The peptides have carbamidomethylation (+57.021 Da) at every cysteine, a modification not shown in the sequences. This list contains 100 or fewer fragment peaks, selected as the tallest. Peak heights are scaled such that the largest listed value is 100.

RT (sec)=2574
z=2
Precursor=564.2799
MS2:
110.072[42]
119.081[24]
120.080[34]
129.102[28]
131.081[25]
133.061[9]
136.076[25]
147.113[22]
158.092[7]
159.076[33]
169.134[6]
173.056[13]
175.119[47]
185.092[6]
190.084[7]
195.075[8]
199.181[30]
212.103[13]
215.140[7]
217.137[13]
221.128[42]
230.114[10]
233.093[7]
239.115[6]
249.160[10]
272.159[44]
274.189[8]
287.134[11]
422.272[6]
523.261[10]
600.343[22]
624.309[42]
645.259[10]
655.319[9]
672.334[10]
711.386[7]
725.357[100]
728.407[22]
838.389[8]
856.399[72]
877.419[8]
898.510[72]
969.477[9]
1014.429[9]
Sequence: SALMTTAYNR, 0.99
PTMs: none
Calculated monoisotopic mass: 1126.5441 Da
Precursor mass error: +1.0 ppm
Intensity explained: 45%
Taxon: Solanum lycopersicum
Neutral mass: 1126.545 Da
Labelled peaks: {"a2": 131.081, "immonium Y": 136.076, "y1-NH3": 158.092, "b2": 159.076, "y1": 175.119, "internal MT": 233.093, "b3": 272.159, "y4": 523.261, "y5": 624.309, "y6": 725.357, "y7-H2O": 838.389, "y7": 856.399, "y8": 969.477}

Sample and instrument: Biological source: Solanum lycopersicum. Sample conditions: strain: Micro-Tom; material: stamens from 10 mm floral buds. Digestion was done with trypsin. Note that the instrument was Q Exactive.